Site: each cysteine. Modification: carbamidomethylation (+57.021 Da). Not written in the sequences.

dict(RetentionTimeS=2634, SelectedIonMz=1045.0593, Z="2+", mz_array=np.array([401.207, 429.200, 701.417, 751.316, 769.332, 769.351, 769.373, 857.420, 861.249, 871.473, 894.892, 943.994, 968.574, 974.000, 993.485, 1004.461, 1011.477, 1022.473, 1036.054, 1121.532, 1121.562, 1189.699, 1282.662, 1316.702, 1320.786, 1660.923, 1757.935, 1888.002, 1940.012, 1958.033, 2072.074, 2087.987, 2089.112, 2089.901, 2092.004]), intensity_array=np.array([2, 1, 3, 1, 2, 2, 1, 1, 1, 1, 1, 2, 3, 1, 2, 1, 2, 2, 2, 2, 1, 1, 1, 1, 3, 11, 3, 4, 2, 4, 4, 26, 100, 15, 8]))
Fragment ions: [(429.20, "b4"), (701.42, "y6"), (751.32, "b7-H2O"), (769.33, "b7"), (943.99, "b18^2"), (968.57, "y9"), (1004.46, "b10-H2O"), (1022.47, "b10"), (1036.05, "precursor-H2O^2"), (1320.79, "y13"), (1660.92, "y16"), (1757.94, "b17"), (1940.01, "b19-H2O"), (1958.03, "b19"), (2089.11, "precursor")]
Best candidate: EGIEPDQPGVVGPIKQIEAL 90%
Modified residues: none | Chemical formula: C93H153N23O31 | Theoretical neutral mass: 2088.1103 Da | Intensity explained: 64% | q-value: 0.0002 | Source protein: Aconitate hydratase B (acnB, P36683) | Observed mass: 2088.104 Da | Termini: one end was not made by the enzyme

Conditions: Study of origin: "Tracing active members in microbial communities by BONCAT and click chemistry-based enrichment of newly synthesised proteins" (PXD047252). Organisms in this study: Saccharomyces cerevisiae and Escherichia coli str. K-12 substr. W3110. Sample conditions: extract: newly synthesised protein eluate (amino acid-blocked streptavidin beads). Protease: trypsin. Recorded on Bruker Daltonics timsTOF series.